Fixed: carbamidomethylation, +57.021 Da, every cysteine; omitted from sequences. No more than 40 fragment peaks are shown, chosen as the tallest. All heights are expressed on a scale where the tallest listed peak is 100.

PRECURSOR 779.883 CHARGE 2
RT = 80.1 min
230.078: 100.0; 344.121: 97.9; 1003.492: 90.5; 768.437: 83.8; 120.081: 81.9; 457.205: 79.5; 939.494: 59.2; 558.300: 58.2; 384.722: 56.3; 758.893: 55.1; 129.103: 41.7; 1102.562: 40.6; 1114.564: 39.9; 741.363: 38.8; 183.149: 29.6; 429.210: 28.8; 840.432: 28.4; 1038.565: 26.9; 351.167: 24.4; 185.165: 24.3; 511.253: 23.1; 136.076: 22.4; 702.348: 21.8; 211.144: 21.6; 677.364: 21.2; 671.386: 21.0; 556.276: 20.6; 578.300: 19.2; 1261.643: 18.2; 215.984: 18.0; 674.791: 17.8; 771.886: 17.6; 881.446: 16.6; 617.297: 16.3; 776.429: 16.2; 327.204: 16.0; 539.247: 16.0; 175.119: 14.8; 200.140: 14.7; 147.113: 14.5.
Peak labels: b2 at 230.08 | b3 at 344.12 | y8 at 1003.49 | b4 at 457.21 | y8-CH4SO at 939.49 | y1-H2O at 129.10 | y9 at 1102.56 | y6 at 741.36 | a4 at 429.21 | y7 at 840.43 | y9-CH4SO at 1038.57 | y3 at 351.17 | Imm-Y at 136.08 | y6-CH4SO at 677.36 | b5 at 556.28 | y5 at 578.30 | y7-CH4SO at 776.43 | int(NLV) at 327.20 | b5-NH3 at 539.25 | y1 at 147.11
Putative peptide: NDNLVYVYNLGM[+15.9949]K
Estimated confidence: near certain
PTMs: oxidation on M12 | Matched intensity: 55% | Observed mass: 1557.751 Da

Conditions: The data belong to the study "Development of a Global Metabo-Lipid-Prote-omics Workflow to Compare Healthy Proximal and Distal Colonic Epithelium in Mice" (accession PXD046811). Sample source (organism): Mus musculus. Sample conditions: genotype: wild type; health: healthy. Proteins were subjected to digestion with trypsin. Peptides were fragmented with HCD and the spectra were recorded on Q Exactive HF-X.